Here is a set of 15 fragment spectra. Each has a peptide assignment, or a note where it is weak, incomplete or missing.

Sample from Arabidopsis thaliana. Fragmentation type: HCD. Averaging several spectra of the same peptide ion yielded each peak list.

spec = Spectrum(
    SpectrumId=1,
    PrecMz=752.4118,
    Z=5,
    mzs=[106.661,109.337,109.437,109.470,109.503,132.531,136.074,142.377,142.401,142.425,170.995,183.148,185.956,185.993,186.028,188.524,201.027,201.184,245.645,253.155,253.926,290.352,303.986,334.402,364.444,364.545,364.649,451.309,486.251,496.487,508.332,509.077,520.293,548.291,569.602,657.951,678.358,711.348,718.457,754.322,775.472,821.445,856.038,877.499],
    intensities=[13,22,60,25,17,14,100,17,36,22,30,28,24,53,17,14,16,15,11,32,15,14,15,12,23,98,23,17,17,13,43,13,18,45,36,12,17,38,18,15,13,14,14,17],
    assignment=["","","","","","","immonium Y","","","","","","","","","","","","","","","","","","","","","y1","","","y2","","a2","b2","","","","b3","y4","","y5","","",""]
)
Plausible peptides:
- (+304.21)-NEYLAGDFVSLADLAHLPFTEYLVGPIGK(+304.21) 60%

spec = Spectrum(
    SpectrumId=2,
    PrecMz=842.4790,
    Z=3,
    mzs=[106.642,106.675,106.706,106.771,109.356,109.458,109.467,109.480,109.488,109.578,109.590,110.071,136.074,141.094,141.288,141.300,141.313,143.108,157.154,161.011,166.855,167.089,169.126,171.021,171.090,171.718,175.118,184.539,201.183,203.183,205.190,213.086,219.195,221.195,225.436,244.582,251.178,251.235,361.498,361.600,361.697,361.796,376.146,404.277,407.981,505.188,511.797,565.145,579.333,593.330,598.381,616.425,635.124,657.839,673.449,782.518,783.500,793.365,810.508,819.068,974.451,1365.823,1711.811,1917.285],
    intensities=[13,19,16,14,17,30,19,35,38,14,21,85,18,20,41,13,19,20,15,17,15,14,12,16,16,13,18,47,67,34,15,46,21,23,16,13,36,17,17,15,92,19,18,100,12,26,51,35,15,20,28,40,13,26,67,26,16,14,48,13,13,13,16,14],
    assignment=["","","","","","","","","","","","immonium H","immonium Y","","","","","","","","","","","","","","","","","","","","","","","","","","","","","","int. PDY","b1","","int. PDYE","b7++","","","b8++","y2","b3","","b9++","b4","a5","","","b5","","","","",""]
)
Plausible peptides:
- (+304.21)-VLVGHPDYEVTGGSIVFK(+304.21) 90%
PTMs: an iTRAQ 8-plex tag on the N-terminus and an iTRAQ 8-plex tag on K18
Molecular formula: C103[13C]14H185N27[15N]2O32

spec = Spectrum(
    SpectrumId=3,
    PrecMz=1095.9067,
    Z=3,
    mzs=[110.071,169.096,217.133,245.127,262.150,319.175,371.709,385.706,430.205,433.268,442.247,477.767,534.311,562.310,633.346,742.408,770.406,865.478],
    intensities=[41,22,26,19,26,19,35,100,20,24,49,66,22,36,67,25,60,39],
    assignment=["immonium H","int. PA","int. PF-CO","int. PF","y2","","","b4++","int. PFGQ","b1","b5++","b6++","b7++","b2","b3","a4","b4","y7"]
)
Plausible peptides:
- (+304.21)-QEAHLALNPFGQIPALEDGDLTLFESR 90%
PTMs: an iTRAQ 8-plex tag on the N-terminus
Molecular formula: C140[13C]7H229N38[15N]O46

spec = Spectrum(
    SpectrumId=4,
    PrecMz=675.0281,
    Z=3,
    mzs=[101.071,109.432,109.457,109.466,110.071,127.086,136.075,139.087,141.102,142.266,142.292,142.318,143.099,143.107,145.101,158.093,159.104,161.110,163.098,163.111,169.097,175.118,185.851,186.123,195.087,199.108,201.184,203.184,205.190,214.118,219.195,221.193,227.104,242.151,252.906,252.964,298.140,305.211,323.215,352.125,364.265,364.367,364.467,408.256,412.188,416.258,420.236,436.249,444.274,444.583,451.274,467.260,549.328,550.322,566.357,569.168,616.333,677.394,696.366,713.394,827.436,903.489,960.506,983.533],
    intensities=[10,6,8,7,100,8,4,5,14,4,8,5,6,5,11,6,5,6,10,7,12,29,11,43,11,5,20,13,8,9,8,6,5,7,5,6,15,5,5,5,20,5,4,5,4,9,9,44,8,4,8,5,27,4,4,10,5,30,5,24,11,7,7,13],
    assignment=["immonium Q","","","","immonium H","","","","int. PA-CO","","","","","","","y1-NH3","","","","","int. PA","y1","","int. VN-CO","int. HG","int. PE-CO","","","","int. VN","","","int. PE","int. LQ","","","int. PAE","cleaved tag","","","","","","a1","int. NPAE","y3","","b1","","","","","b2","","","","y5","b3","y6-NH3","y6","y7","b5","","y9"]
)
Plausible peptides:
- (+304.21)-MLQPEHGVNPAEIQR 99%
PTMs: an iTRAQ 8-plex tag on the N-terminus
Molecular formula: C80[13C]7H143N26[15N]O26S

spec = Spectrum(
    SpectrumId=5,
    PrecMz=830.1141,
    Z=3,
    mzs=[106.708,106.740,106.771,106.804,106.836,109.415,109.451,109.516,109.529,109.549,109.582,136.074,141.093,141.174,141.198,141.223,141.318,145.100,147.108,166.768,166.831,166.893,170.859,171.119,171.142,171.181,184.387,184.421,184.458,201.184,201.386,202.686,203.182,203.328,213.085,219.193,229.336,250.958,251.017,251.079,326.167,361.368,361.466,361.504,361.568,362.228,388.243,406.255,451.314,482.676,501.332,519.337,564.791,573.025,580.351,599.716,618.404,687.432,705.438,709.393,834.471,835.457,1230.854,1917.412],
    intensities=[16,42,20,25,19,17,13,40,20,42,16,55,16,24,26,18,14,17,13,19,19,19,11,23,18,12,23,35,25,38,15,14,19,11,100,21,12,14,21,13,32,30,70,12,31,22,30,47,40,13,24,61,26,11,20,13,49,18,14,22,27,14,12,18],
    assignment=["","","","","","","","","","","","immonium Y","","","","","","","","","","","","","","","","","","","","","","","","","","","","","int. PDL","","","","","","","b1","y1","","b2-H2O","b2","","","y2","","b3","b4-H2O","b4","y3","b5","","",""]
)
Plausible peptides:
- (+304.21)-TIVSEYGTADPDLLEEK(+304.21) 99%
PTMs: an iTRAQ 8-plex tag on the N-terminus and an iTRAQ 8-plex tag on K17
Molecular formula: C96[13C]14H178N24[15N]2O38

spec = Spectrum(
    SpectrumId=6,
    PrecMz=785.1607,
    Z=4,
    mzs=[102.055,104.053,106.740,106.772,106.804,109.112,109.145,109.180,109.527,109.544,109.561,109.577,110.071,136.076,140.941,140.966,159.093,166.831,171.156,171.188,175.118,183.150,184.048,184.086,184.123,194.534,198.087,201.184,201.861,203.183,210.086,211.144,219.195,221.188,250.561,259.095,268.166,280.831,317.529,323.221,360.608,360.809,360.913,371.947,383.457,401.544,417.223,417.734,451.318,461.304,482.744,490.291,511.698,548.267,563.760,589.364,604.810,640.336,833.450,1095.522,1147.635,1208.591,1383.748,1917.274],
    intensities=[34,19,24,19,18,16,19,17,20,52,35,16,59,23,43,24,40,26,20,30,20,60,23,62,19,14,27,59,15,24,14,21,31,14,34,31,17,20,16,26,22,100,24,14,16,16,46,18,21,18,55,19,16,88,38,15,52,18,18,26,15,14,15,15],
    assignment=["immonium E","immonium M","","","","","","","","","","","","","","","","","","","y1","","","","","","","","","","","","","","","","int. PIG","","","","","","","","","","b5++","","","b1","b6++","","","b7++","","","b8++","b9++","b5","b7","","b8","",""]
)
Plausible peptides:
- (+304.21)-RGEADMMIAGGTEAAIIPIGLGGFVAC(+57.02)R 90%
PTMs: an iTRAQ 8-plex tag on the N-terminus and carbamidomethylation on C27
Molecular formula: C128[13C]7H225N38[15N]O40S3

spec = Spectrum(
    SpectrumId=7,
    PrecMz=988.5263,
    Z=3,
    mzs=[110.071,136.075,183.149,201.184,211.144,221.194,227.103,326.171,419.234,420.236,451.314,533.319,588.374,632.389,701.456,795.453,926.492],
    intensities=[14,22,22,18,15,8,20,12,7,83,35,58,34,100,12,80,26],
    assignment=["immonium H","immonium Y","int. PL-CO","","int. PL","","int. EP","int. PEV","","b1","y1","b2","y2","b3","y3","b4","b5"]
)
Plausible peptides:
- (+304.21)-DIVYMQSAEPLAGEEPEVLHK(+304.21) 90%
PTMs: an iTRAQ 8-plex tag on the N-terminus and an iTRAQ 8-plex tag on K21
Molecular formula: C118[13C]14H211N31[15N]2O41S

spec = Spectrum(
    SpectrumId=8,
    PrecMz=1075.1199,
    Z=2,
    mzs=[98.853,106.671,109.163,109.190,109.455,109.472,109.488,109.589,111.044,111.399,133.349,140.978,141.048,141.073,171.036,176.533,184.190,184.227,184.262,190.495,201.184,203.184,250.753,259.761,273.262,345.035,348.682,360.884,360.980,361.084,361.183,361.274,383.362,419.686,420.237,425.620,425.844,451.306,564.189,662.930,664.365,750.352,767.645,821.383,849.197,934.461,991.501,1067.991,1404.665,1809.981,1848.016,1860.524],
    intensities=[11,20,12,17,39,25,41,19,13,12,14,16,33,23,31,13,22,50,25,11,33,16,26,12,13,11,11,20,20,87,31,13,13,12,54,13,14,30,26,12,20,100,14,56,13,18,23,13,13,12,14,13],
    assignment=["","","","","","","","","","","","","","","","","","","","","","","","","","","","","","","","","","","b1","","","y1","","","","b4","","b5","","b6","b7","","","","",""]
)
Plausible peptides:
- (+304.21)-DSQDALGPLVDVALK(+304.21) 90%
PTMs: an iTRAQ 8-plex tag on the N-terminus and an iTRAQ 8-plex tag on K15
Molecular formula: C81[13C]14H161N23[15N]2O30

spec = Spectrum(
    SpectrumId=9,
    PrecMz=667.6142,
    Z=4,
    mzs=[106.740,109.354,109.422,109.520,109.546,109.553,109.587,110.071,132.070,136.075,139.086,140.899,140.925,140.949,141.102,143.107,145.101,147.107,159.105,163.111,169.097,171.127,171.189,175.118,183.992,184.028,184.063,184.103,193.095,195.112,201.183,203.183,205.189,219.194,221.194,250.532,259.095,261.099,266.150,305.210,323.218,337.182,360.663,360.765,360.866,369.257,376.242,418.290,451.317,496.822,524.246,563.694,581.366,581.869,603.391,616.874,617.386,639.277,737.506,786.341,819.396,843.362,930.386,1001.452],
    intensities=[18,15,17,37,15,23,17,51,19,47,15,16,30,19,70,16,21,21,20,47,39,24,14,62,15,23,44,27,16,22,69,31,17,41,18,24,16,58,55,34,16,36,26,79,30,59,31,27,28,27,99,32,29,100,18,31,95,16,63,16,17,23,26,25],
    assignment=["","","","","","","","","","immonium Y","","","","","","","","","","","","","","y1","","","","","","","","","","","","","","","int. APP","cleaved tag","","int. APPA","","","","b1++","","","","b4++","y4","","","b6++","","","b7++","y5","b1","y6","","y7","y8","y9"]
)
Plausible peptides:
- (+304.21)-K(+304.21)PTGLGAPPAAPASGFDGYER 99%
PTMs: an iTRAQ 8-plex tag on the N-terminus and an iTRAQ 8-plex tag on K1
Molecular formula: C106[13C]14H187N31[15N]2O35

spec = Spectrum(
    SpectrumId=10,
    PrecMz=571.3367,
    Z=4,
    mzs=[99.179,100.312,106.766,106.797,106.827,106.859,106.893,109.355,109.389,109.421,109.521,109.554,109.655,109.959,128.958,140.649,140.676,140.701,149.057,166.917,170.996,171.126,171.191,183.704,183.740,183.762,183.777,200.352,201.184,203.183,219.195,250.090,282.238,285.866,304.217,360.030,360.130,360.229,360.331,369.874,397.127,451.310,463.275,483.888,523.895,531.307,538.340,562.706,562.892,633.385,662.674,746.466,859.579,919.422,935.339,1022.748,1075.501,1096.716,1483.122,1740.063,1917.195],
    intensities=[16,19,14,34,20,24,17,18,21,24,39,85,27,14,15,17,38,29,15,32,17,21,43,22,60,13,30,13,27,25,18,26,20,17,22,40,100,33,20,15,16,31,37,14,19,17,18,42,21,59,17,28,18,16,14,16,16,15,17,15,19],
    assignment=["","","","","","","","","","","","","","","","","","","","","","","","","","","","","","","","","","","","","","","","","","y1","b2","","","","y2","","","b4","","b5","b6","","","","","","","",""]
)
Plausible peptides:
- (+304.21)-SAIGILMNLGLIDESK(+304.21) 90%
PTMs: an iTRAQ 8-plex tag on the N-terminus and an iTRAQ 8-plex tag on K16
Molecular formula: C87[13C]14H176N24[15N]2O30S

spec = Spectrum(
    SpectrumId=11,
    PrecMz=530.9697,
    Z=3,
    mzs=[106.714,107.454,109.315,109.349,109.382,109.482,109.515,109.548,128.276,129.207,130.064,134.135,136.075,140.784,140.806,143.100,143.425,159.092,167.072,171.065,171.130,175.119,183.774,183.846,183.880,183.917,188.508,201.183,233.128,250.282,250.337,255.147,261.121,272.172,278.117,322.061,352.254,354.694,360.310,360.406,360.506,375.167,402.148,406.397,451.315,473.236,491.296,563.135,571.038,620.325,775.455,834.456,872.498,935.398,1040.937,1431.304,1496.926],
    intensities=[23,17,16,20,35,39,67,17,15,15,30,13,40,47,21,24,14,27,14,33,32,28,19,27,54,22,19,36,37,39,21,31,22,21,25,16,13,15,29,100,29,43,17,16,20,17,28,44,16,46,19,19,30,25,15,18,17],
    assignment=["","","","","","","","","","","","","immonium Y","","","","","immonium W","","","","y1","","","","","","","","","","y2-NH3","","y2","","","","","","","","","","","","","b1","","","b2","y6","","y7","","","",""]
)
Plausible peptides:
- (+304.21)-WEVPYNLLPR 99%
PTMs: an iTRAQ 8-plex tag on the N-terminus
Molecular formula: C69[13C]7H115N18[15N]O18

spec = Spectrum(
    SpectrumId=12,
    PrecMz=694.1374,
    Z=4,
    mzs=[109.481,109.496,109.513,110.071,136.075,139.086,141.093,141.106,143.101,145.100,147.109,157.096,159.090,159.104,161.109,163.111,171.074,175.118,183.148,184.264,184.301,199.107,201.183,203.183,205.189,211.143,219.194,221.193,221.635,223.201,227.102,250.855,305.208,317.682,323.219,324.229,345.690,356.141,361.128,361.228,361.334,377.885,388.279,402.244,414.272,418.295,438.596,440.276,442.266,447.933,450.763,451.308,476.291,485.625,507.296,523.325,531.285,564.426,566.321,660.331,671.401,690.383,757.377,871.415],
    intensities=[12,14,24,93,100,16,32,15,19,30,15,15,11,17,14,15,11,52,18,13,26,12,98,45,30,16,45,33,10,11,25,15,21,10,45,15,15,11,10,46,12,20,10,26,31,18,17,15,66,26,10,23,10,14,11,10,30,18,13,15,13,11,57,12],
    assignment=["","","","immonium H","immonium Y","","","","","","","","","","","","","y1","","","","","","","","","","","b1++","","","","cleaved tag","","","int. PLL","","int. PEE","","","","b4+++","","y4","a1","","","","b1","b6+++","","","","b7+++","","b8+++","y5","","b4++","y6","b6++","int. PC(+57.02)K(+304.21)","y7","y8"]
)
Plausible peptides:
- (+304.21)-HPC(+57.02)K(+304.21)PLLIATYNPEEGAVR 99%
PTMs: an iTRAQ 8-plex tag on the N-terminus, carbamidomethylation on C3 and an iTRAQ 8-plex tag on K4
Molecular formula: C110[13C]14H201N33[15N]2O34S

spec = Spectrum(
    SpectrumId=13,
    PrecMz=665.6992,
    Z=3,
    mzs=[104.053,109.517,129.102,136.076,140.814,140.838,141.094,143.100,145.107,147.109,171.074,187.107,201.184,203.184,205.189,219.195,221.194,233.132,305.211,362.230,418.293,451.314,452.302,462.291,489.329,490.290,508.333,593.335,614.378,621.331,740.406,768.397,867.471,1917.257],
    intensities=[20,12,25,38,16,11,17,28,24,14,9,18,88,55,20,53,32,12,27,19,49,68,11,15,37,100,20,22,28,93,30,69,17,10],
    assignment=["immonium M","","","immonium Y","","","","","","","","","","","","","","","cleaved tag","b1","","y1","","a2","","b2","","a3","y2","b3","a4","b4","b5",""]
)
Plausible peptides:
- (+304.21)-GQMFVGSGVDVYK(+304.21) 99%
PTMs: an iTRAQ 8-plex tag on the N-terminus and an iTRAQ 8-plex tag on K13
Molecular formula: C76[13C]14H143N21[15N]2O25S

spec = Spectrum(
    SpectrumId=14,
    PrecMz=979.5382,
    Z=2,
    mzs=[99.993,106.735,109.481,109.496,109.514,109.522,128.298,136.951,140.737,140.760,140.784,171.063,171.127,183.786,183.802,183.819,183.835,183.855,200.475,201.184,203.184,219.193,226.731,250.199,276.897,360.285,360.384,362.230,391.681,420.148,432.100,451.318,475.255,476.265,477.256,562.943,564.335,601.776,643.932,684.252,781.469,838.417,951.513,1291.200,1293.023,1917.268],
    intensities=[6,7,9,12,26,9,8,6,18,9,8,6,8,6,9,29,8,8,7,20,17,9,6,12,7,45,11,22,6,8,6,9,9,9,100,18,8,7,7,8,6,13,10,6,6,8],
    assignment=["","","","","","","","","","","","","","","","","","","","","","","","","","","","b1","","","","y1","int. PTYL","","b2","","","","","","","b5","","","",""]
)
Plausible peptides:
- (+304.21)-GDPTYLVVENDK(+304.21) 90%
PTMs: an iTRAQ 8-plex tag on the N-terminus and an iTRAQ 8-plex tag on K12
Molecular formula: C73[13C]14H140N20[15N]2O28

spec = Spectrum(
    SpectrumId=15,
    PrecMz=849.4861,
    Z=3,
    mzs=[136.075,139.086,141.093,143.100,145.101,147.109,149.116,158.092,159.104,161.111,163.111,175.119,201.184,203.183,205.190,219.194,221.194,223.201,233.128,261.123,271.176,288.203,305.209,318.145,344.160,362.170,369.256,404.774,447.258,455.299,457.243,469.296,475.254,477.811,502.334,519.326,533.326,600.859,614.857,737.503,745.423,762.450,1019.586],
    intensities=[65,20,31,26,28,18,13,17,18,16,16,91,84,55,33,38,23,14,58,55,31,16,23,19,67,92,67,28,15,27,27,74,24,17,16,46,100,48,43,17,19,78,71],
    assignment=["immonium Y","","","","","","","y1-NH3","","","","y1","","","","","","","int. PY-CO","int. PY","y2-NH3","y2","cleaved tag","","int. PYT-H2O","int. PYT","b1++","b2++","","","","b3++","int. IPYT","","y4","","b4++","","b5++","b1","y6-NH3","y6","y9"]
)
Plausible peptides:
- (+304.21)-K(+304.21)AEQYLADSGIPYTIIR 99%
PTMs: an iTRAQ 8-plex tag on the N-terminus and an iTRAQ 8-plex tag on K1
Molecular formula: C102[13C]14H188N28[15N]2O33